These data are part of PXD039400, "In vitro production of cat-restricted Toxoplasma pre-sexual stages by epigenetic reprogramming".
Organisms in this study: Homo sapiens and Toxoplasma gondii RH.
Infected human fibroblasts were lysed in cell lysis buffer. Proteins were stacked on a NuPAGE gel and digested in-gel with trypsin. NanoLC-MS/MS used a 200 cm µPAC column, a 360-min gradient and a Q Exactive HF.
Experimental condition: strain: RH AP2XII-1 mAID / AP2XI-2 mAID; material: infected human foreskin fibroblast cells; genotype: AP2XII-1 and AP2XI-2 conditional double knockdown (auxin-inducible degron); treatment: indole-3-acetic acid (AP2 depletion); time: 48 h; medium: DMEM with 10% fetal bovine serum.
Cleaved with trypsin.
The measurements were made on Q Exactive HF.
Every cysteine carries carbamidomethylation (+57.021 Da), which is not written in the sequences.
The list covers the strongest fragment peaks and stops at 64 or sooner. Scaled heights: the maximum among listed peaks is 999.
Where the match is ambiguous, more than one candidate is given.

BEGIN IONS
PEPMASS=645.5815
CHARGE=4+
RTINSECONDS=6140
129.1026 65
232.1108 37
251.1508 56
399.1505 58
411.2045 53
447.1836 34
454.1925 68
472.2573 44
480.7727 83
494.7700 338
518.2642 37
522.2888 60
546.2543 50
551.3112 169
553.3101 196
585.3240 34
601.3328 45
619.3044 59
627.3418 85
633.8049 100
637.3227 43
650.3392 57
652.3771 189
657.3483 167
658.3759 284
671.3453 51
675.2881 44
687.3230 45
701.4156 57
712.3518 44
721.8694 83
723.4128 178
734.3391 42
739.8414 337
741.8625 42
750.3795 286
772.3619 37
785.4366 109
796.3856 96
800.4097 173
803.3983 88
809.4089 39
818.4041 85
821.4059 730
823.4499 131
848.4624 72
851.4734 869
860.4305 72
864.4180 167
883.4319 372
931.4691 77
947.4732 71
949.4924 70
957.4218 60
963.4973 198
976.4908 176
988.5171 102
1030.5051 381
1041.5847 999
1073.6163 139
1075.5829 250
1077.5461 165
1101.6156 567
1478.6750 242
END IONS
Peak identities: y4 (522.2888), y5 (637.3227), y7 (821.4059), y7++ (411.2045), y8 (949.4924), y11++ (633.8049), y13 (1478.6750), y13++ (739.8414), y14++ (796.3856), b5 (553.3101), b6 (652.3771), b7 (723.4128), b8 (851.4734), b9 (988.5171), b9++ (494.7700), b10 (1101.6156), b10++ (551.3112), b12++ (657.3483), b13++ (721.8694), b14++ (750.3795), y1-H2O (129.1026), y5-H2O (619.3044), y7-H2O (803.3983), b14-NH3++ (741.8625), a10 (1073.6163), precursor+++ (860.4305), internal HL (251.1508), internal PDEG (399.1505), internal PSDF (447.1836), internal PSDFV (546.2543)
Candidate peptides:
1) RVPAEVAQHLPDEGMKPSDFVEK	0.99
PTMs: none
Chemical formula: C113H179N31O36S
Theoretical neutral mass: 2578.2850 Da
Explained intensity: 55%
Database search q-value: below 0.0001
Measured neutral mass: 2578.297 Da
Order not fixed by the main ion series: R1-E5, P11-D12, P17-S18, F20-K23